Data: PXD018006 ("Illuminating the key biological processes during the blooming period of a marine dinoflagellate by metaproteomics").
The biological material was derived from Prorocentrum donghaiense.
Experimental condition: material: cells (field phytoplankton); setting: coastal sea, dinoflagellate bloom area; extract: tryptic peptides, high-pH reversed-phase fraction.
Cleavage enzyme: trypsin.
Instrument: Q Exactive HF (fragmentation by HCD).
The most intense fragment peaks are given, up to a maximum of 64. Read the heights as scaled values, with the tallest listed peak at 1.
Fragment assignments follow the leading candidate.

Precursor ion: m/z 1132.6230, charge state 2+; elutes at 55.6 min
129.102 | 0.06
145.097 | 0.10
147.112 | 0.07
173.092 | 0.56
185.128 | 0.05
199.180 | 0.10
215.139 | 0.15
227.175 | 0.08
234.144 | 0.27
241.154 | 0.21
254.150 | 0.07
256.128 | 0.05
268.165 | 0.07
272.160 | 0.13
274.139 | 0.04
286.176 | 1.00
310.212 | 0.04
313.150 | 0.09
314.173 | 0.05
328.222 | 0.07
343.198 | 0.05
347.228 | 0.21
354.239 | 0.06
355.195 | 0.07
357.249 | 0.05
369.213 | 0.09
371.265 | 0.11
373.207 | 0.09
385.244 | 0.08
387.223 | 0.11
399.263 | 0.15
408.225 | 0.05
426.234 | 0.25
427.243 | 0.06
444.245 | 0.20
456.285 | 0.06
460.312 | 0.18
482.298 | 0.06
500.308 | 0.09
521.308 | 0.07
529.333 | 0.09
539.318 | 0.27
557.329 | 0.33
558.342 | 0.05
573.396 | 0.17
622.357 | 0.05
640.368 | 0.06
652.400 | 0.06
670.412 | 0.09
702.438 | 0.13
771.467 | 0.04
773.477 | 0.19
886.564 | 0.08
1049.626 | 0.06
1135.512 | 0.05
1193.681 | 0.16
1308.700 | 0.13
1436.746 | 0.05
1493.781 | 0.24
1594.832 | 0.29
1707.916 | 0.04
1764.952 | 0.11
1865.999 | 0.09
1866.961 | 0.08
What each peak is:
y1-H2O: 129.10
a2: 145.10
y1: 147.11
b2: 173.09
internal AL: 185.13
internal LI-CO: 199.18
internal IT: 215.14
internal LI: 227.18
y2: 234.14
internal ITG-H2O: 254.15
b3-H2O: 268.17
internal ITG: 272.16
b3: 286.18
internal LIT-H2O: 310.21
internal LAE: 314.17
internal LIT: 328.22
y3: 347.23
a4: 371.27
internal TGIT: 373.21
internal LITG: 385.24
b4: 399.26
y4: 460.31
b5-H2O: 482.30
b5: 500.31
a6: 529.33
b6-H2O: 539.32
b6: 557.33
y5: 573.40
b7-H2O: 652.40
b7: 670.41
y6: 702.44
b8: 771.47
y7: 773.48
y8: 886.56
y9: 1049.63
y11: 1193.68
y12: 1308.70
y14: 1493.78
y15: 1594.83
y16: 1707.92
y17: 1764.95
y18: 1866.00
Putative peptide: TALITGITGQDGSYLAELLLSK [99%]
Modifications: none
Monoisotopic mass: 2263.2311 Da
Backbone bonds with an ion: 18 of 21
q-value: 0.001
Precursor neutral mass: 2263.231 Da
Residues the ladder does not order: T1-A2, G9-Q10, G12-S13